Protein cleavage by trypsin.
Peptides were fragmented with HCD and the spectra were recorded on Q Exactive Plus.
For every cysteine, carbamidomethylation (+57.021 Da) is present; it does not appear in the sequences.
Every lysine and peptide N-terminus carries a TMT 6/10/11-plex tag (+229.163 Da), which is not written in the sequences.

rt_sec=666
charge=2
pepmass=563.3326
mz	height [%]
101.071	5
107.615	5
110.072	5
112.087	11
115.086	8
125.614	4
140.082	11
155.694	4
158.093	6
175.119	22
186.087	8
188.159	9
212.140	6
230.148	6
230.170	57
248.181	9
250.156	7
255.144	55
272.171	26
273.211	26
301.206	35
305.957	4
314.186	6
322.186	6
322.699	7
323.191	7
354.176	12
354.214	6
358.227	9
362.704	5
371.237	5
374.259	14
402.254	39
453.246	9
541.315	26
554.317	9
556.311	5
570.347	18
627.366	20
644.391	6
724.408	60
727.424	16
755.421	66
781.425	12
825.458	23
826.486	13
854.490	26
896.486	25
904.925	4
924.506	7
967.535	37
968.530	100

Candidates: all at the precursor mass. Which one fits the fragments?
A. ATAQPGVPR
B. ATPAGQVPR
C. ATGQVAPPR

Answer: B (ATPAGQVPR). b and y ions matched: 10 for A, 15 for B and 8 for C.

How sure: confident, 99%
Assigned peaks:
101.071: immonium Q
112.087: immonium R-NH3
158.093: y1-NH3
175.119: y1
186.087: int. GQ
230.170: intact tag
250.156: y4++
255.144: y2-NH3
272.171: y2
273.211: a1
301.206: b1
314.186: y6++
354.176: int. PAGQ
354.214: y3-NH3
362.704: y7++
371.237: y3
374.259: a2
402.254: b2
453.246: int. PAGQV
554.317: precursor-H2O++
556.311: y5
570.347: b4
627.366: b5
724.408: y7
727.424: a6
755.421: b6
825.458: y8
854.490: b7